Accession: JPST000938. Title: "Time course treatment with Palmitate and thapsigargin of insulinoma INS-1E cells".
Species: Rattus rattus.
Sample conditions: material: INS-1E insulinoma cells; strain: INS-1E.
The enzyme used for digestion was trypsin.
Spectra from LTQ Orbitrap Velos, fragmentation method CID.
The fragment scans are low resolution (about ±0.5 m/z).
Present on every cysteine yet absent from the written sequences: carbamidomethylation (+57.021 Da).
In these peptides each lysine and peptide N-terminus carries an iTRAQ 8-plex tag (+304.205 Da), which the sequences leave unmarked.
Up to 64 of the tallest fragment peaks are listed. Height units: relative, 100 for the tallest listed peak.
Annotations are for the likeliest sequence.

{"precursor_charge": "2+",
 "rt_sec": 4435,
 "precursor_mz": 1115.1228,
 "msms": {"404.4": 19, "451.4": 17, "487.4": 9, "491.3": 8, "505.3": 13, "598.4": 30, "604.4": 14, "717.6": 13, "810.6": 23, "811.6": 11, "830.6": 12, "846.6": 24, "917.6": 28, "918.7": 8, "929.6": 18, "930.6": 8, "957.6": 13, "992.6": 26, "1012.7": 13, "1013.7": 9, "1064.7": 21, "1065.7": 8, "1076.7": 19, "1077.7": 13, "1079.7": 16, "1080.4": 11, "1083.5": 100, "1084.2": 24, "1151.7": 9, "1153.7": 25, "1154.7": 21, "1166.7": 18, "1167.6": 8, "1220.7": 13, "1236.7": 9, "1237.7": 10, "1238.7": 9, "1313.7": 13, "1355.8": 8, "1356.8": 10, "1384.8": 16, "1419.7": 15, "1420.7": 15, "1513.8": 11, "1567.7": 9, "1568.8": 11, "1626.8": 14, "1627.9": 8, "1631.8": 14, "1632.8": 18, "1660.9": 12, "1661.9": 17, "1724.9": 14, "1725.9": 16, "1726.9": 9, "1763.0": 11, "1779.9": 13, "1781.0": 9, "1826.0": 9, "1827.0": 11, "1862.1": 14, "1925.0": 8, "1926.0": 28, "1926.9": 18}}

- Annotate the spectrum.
  451.4 (y1), 598.4 (y2), 810.6 (y4), 957.6 (y5), 1153.7 (y7), 1724.9 (y12), 1826.0 (y13), 404.4 (b1), 505.3 (b2), 830.6 (b5), 929.6 (b6), 1076.7 (b7), 1419.7 (b10), 1631.8 (b12), 487.4 (b2-H2O), 811.6 (y4 13C), 930.6 (b6 13C), 1077.7 (b7 13C), 1154.7 (y7 13C), 1420.7 (b10 13C), 1725.9 (y12 13C), 1827.0 (y13 13C)

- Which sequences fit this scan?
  {"VTPVEVM[Oxidation]PVFPDFK": "99%"}